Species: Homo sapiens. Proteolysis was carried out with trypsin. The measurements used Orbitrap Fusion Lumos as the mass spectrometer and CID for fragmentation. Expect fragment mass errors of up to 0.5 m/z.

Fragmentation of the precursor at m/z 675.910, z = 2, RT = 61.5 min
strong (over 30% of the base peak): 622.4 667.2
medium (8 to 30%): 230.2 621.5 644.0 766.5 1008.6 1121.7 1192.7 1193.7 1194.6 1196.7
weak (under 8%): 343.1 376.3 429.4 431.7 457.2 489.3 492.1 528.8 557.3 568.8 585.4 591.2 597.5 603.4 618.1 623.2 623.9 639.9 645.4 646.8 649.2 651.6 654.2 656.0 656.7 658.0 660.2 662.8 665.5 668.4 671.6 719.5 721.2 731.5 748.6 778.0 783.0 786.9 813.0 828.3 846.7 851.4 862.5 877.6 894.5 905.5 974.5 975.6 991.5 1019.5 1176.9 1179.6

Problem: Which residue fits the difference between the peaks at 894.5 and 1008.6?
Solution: The interval measures 114.1 and matches asparagine (N), residue mass 114.0.

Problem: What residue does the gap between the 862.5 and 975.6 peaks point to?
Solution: The distance between the peaks is 113.1, which fits the residue mass of leucine or isoleucine (L/I), 113.1.

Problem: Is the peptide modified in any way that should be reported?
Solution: Affirmative: a TMT 6/10/11-plex tag on the N-terminus and a TMT 6/10/11-plex tag on K7.

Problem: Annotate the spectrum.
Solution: 376.3 -> y1 +K(+229.16), 489.3 -> y2 +L, 603.4 -> y3 +N, 766.5 -> y4 +Y, 894.5 -> y5 +Q, 1008.6 -> y6 +N, 343.1 -> b1 +(+229.16)-I, 457.2 -> b2 +N, 862.5 -> b5 +QYN, 975.6 -> b6 +L, 991.5 -> y6-NH3, 731.5 -> b4-NH3, 429.4 -> a2, 557.3 -> a3, 667.2 -> p-H2O²⁺

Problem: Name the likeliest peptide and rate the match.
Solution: (+229.16)-INQYNLK(+229.16)
Probability correct: 0.99

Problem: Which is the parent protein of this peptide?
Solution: TBC1 domain family member 8 (TBC1D8, O95759), residues 1117 to 1123.

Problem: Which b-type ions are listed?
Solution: b1, b2, b5 and b6.

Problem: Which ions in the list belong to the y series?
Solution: y1, y2, y3, y4, y5 and y6.